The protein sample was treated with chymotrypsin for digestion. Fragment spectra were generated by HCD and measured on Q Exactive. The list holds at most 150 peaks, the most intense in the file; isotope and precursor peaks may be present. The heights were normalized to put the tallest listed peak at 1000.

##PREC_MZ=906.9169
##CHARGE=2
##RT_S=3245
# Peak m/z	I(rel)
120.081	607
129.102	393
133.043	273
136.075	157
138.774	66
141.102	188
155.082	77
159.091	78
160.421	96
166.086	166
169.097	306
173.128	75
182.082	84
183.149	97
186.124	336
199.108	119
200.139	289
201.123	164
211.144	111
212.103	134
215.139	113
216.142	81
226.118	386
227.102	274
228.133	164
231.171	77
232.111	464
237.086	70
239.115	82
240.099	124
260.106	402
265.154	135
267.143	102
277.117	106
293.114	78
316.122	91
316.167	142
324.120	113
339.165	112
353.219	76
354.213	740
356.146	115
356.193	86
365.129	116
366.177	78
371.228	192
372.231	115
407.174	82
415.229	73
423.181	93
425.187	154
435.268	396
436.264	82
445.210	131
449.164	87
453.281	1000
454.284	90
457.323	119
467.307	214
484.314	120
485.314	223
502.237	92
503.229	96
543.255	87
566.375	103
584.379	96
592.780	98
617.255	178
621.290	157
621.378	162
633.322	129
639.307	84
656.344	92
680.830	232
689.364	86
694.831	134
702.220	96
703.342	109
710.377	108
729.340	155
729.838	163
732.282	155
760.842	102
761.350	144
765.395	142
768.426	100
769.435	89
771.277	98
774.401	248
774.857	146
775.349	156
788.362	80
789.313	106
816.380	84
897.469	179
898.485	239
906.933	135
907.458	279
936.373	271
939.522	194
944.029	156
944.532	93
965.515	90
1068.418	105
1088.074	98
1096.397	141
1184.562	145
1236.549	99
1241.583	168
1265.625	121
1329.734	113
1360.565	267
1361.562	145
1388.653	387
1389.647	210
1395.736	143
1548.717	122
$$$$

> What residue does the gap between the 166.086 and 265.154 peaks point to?
Delta = 99.068; match: valine (V) (residue mass 99.068).

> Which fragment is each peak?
[(166.086, "y1"), (265.154, "y2"), (425.187, "y3"), (1360.565, "y12"), (169.097, "b2"), (226.118, "b3"), (354.213, "b4"), (453.281, "b5"), (621.378, "b7"), (768.426, "b8"), (897.469, "b9"), (1184.562, "b12"), (592.780, "b12++"), (1241.583, "b13"), (621.290, "b13++"), (1388.653, "b14"), (694.831, "b14++"), (774.857, "b15++"), (407.174, "y3-H2O"), (435.268, "b5-H2O"), (436.264, "b5-NH3"), (141.102, "a2"), (316.167, "internal-PAF"), (365.129, "internal-GFC(cam)"), (445.210, "internal-PAFE"), (449.164, "internal-FEGD"), (617.255, "internal-PAFEGD"), (120.081, "imm F"), (133.043, "imm C(cam)"), (454.284, "b5 iso1"), (769.435, "b8 iso1"), (1361.562, "y12 iso1"), (1389.647, "b14 iso1")]

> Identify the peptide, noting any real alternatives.
PAGKVPAFEGDDGFC(cam)VF - 99%

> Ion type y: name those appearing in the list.
y1, y2, y3 and y12.

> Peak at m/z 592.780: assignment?
Assignment for m/z 592.780: b12++, i.e. the first 12 residues (PAGKVPAFEGDD), charge 2+.

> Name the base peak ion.
The signal at m/z 453.281 corresponds to b5, namely the first 5 residues (PAGKV), charge 1+.

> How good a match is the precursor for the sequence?
Calc. m/z 906.9167, error +0.2 ppm.